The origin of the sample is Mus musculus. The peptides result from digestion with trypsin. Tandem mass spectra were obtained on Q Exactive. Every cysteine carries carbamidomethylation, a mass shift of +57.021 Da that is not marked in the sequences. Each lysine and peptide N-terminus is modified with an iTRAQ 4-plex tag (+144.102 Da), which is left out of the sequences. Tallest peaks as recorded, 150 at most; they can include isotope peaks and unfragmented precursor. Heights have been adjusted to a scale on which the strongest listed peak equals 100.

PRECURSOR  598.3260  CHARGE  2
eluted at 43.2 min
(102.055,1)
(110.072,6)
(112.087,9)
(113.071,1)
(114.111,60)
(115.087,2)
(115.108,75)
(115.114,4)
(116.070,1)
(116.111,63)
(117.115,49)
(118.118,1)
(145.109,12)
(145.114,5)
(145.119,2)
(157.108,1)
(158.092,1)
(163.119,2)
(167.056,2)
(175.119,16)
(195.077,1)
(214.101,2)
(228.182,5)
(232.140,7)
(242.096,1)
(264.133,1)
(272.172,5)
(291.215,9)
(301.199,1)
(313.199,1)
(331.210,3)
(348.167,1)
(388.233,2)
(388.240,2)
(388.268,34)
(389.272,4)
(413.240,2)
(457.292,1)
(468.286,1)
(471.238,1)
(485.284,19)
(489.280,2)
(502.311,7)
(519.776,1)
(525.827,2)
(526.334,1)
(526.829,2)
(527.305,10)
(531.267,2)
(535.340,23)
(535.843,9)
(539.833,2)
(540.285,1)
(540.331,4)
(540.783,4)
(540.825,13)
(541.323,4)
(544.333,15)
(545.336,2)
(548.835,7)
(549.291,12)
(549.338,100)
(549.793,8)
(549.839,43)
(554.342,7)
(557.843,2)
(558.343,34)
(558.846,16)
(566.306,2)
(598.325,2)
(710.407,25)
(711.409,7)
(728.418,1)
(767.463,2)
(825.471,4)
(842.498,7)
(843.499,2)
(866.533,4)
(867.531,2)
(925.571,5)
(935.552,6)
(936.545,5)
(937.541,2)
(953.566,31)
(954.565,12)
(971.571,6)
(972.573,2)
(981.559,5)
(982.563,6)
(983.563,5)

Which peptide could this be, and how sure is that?
SVGRPS(ph)PK [99%]

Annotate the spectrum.
imm R-NH3 at 112.087, reporter at 114.111, reporter at 115.108, reporter at 115.114, reporter at 116.111, reporter at 117.115, reporter 13C at 118.118, whole tag at 145.109, b1+ at 232.140, y1+ at 291.215, b2-H2O+ at 313.199, b2+ at 331.210, b3+ at 388.233, y2+ at 388.268, y2+ 13C at 389.272, y3-H3PO4+ at 457.292, b4-NH3+ at 527.305, b4+ at 544.333, b4+ 13C at 545.336, precursor-H3PO4++ at 549.338, precursor-H3PO4++ 13C at 549.839, y4-H3PO4+ at 554.342, precursor++ at 598.325, b6-H3PO4+ at 710.407, b6-H3PO4+ 13C at 711.409, y6-H3PO4+ at 767.463, y7-H3PO4+ at 866.533, y7-H3PO4+ 13C at 867.531

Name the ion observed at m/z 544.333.
Ion b4+ is the peak at m/z 544.333: the first 4 residues (SVGR), charge 1+.

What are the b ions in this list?
b1, b2, b3 and b4.

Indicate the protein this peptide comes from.
USP6 N-terminal-like protein (Usp6nl, Q80XC3), residues 389 to 396.

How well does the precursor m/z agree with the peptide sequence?
The calculated value is m/z 598.3256, and the resulting error is +0.7 ppm.